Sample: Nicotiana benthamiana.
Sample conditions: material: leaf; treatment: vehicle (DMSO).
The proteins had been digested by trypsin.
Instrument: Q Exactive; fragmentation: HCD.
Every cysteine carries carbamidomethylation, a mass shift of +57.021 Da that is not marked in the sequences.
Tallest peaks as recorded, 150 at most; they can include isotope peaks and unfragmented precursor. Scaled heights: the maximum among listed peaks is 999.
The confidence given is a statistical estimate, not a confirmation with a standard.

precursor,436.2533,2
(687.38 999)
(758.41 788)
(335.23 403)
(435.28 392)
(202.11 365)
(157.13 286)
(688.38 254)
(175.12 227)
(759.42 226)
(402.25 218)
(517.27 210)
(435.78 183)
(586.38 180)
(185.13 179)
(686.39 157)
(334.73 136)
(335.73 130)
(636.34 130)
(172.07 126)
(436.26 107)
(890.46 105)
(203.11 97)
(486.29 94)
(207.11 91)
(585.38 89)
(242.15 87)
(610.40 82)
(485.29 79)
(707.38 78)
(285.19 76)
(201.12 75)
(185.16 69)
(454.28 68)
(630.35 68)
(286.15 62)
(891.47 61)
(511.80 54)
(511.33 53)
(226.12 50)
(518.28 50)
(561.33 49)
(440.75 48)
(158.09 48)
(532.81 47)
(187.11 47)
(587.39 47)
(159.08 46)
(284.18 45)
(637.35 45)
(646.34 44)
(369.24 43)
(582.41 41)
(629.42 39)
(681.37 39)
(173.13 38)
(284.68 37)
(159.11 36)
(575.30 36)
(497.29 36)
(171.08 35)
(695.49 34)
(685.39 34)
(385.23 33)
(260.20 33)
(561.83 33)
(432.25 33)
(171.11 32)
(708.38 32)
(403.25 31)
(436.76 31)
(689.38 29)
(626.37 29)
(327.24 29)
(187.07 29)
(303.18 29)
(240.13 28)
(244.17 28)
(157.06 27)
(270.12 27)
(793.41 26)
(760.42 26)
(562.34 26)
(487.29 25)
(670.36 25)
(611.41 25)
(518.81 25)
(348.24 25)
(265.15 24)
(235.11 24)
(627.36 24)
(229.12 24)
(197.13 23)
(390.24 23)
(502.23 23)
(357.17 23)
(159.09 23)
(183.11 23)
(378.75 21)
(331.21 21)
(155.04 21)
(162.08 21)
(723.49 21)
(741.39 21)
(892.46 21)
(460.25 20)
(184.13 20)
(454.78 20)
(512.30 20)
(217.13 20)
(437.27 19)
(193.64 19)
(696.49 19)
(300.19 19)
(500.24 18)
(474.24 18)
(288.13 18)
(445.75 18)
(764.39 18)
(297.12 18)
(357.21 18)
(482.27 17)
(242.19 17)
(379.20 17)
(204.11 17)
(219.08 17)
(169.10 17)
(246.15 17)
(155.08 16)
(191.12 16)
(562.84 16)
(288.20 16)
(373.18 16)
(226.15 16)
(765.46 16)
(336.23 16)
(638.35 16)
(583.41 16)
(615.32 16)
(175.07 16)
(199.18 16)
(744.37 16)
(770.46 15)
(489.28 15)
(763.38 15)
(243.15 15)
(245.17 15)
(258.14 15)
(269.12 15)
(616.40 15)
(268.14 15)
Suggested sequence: IAGLDVQR, probability 99%
Modifications: none; Elemental formula: C37H66N12O12; Calculated monoisotopic mass: 870.4923 Da; Precursor mass error: -0.3 ppm; Explained intensity: 40%; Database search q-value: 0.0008; Observed mass: 870.492 Da; Order not fixed by the main ion series: none
What each peak is:
157.13 → a2
158.09 → y1-17
171.11 → GL internal
175.12 → y1
185.13 → b2
201.12 → LD-28 internal
229.12 → LD internal
242.15 → b3
286.15 → y2-17
303.18 → y2
357.17 → AGLD internal
402.25 → y3
403.25 → y3 isotope
500.24 → y4-17
517.27 → y4
518.28 → y4 isotope
630.35 → y5
670.36 → y6-17
687.38 → y6
688.38 → y6 isotope
689.38 → y6 2nd isotope
741.39 → y7-17
758.41 → y7
759.42 → y7 isotope
760.42 → y7 2nd isotope